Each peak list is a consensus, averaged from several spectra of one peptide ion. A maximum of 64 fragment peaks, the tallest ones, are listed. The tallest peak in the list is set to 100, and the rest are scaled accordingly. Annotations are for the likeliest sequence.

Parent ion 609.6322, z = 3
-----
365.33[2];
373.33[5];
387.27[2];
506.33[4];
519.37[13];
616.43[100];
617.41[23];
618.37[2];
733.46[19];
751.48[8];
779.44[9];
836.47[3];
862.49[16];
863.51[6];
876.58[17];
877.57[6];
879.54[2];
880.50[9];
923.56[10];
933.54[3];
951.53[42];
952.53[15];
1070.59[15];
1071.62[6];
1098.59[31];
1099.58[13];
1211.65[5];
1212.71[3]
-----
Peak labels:
  519.37 y5
  616.43 y6
  876.58 y8
  506.33 b4
  779.44 b6
  880.50 b7
  951.53 b8
  1098.59 b9
  1211.65 b10
  862.49 b7-H2O
  933.54 b8-H2O
  751.48 a6
  923.56 a8
  1070.59 a9
  617.41 y6 13C
  877.57 y8 13C
  952.53 b8 13C
  1099.58 b9 13C
  1212.71 b10 13C
Candidates, best first:
* RSDFSWTAFLPDGATR: 99%
Monoisotopic mass: 1825.8747 Da
Matched intensity: 88%
Residues the ladder does not order: R1-F4, S5-W6, D12-R16

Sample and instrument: Origin (species): Zea mays. Precursor fragmentation: HCD. Fragment masses are of low resolution, good to about 0.5 m/z.